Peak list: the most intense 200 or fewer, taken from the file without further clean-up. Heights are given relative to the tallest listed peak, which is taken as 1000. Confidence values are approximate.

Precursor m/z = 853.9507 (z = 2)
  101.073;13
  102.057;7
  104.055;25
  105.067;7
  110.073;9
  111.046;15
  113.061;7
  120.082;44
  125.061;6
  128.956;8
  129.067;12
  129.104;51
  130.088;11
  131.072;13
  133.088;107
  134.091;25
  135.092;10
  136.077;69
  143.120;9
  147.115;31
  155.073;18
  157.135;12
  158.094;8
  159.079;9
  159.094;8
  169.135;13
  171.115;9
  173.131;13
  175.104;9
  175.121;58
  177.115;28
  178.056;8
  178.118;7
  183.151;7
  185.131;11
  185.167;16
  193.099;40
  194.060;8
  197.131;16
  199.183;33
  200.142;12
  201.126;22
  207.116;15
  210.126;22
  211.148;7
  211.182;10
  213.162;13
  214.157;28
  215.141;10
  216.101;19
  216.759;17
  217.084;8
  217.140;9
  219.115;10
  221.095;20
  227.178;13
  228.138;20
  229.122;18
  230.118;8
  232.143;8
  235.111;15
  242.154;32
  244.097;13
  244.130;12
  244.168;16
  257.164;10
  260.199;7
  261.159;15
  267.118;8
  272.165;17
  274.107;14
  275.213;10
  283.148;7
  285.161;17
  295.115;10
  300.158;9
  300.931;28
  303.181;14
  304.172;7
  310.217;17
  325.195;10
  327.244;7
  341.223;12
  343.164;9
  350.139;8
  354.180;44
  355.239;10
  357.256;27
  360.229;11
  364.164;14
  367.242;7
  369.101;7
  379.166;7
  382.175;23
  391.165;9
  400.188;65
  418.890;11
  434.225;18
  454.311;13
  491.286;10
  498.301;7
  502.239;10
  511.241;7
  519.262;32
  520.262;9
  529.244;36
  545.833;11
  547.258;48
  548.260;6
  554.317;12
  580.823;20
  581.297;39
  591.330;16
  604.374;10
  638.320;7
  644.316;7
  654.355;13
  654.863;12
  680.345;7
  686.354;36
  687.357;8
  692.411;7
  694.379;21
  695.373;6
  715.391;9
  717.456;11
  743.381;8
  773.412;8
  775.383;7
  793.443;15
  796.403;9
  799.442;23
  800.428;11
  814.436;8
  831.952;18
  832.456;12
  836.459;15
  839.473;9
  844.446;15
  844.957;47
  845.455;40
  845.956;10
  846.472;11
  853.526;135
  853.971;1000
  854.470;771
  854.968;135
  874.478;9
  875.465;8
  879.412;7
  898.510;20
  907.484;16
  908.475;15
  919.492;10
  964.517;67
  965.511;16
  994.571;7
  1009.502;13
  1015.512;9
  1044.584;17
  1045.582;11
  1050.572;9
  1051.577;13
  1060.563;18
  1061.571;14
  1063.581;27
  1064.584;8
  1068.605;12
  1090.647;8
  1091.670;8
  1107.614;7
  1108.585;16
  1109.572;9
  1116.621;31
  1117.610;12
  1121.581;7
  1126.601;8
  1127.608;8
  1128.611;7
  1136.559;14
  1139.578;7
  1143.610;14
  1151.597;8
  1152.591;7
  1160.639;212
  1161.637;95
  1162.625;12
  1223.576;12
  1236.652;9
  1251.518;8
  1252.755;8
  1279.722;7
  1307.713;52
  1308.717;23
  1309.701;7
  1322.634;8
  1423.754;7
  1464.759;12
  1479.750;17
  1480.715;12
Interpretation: (fo)-KAGDFPVGNVIFMQR (more likely than not); K(fo)AGDFPVGNVIFMQR (less likely)
The peaks do not settle the modification site.
Measured neutral mass: 1705.887 Da
Interpreted peaks (top candidate): 101.073 [imm Q], 104.055 [imm M], 120.082 [imm F], 129.067 [AG internal], 129.104 [a1], 158.094 [y1-NH3], 169.135 [PV-CO internal], 175.121 [y1], 185.167 [VI-CO internal], 197.131 [PV internal], 200.142 [a2], 210.126 [b2-H2O], 213.162 [VI internal], 228.138 [b2], 244.097 [AGD internal], 257.164 [a3], 285.161 [b3], 303.181 [y2], 382.175 [b4-H2O], 391.165 [AGDF internal], 400.188 [b4], 434.225 [y3], 519.262 [a5], 520.262 [IFMQ internal], 529.244 [b5-H2O], 547.258 [b5], 548.260 [b5 iso1], 580.823 [y10^2+], 581.297 [y4], 644.316 [b6], 654.355 [y11^2+], 694.379 [y5], 715.391 [a7], 743.381 [b7], 793.443 [y6], 844.957 [precursor-H2O^2+], 845.455 [precursor-H2O^2+ iso1], 845.956 [precursor-H2O^2+ iso2], 907.484 [y7], 964.517 [y8], 1063.581 [y9], 1064.584 [y9 iso1], 1108.585 [b11-H2O], 1109.572 [b11-NH3], 1126.601 [b11], 1127.608 [b11 iso1], 1128.611 [b11 iso2], 1143.610 [y10-NH3], 1160.639 [y10], 1161.637 [y10 iso1], 1307.713 [y11], 1308.717 [y11 iso1], 1479.750 [y13]

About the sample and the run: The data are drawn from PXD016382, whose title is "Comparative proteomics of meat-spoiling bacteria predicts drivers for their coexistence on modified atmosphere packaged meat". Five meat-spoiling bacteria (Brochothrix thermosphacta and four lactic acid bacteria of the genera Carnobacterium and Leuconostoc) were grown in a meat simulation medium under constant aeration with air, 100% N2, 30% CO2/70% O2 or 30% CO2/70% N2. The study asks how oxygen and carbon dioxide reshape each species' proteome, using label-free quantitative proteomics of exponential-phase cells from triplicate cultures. The protease used was trypsin. The fragmentation method was HCD, and the measurements were made on Q Exactive HF-X.